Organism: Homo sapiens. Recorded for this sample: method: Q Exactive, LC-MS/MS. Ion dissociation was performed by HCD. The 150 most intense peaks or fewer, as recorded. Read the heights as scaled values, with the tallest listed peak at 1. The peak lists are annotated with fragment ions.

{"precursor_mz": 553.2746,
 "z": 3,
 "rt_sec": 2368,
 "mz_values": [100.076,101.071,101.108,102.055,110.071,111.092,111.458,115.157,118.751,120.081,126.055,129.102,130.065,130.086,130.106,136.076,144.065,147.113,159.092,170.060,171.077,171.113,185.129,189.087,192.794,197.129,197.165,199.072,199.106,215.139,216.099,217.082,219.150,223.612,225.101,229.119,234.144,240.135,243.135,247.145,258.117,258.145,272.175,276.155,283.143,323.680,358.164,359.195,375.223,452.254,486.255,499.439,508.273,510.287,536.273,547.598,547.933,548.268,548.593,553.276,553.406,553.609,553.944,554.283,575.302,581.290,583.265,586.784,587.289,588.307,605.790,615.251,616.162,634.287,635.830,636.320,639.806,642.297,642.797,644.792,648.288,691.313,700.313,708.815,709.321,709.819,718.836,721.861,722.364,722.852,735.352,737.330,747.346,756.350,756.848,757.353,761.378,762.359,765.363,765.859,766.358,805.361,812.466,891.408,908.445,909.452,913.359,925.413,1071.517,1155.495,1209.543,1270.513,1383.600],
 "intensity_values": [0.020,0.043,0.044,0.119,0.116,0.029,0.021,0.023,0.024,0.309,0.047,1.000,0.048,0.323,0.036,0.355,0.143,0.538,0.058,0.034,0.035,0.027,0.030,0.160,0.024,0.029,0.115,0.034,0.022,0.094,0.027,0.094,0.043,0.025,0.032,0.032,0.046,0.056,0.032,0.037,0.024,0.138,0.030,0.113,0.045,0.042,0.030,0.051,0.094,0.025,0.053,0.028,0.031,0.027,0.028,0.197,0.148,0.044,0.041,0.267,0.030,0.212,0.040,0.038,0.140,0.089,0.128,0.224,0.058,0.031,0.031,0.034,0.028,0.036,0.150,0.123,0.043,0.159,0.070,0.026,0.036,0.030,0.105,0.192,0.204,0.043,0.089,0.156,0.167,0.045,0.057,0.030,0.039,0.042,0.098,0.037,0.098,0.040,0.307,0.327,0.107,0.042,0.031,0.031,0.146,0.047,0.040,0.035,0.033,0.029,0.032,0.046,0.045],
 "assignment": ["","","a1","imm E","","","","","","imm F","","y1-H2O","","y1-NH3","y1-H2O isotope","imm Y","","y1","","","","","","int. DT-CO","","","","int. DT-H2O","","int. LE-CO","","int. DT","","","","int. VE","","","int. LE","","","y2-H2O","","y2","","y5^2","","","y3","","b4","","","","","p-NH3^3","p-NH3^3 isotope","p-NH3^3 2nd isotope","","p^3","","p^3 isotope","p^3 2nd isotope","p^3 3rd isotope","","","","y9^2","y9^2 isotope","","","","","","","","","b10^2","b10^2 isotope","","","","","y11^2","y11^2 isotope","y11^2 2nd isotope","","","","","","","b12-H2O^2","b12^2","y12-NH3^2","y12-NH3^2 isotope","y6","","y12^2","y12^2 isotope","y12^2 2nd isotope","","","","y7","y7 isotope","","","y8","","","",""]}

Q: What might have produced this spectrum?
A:
#1 KLEDTYFDRDVEK: 0.99

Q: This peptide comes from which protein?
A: Hydroxymethylglutaryl-CoA synthase, cytoplasmic (HMGCS1, Q01581), residues 305 to 317.

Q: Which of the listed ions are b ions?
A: b4, b10 and b12.

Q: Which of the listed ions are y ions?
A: y1, y2, y3, y5, y6, y7, y8, y9, y11 and y12.

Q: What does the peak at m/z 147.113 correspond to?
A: m/z 147.113 = y1; the last residue (K), charge 1+.